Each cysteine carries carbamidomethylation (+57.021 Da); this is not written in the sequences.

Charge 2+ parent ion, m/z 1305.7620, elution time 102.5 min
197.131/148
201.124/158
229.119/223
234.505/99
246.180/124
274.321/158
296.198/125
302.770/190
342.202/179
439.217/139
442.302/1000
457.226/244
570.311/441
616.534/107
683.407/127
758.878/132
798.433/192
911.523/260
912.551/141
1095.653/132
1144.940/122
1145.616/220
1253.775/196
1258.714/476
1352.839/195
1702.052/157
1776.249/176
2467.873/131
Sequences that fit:
1) EVLDILDLYALVYTHLLAIPVVK (prob. 99%)
Mods: none
Chemical formula: C126H204N26O33
Mass error: +0.4 ppm
Matched intensity: 74%
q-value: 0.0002
Observed mass: 2609.509 Da
Residues the ladder does not order: E1-V2, Y9-A10, Y13-I19, P20-V21, V22-K23
Identified fragments:
197.131,int(PV)
201.124,a2
229.119,b2
246.180,y2
296.198,int(PVV)
342.202,b3
439.217,b4-H2O
442.302,y4
457.226,b4
570.311,b5
683.407,b6
798.433,b7
911.523,b8
1145.616,b10
1253.775,y11
1258.714,b11
1352.839,y12

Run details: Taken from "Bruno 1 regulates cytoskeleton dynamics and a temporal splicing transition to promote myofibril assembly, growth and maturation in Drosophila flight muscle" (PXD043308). Species sampled: Drosophila melanogaster. Sample details: material: flight muscle. Protein digestion was performed with trypsin. Mass spectrometer Q Exactive HF, fragmentation HCD.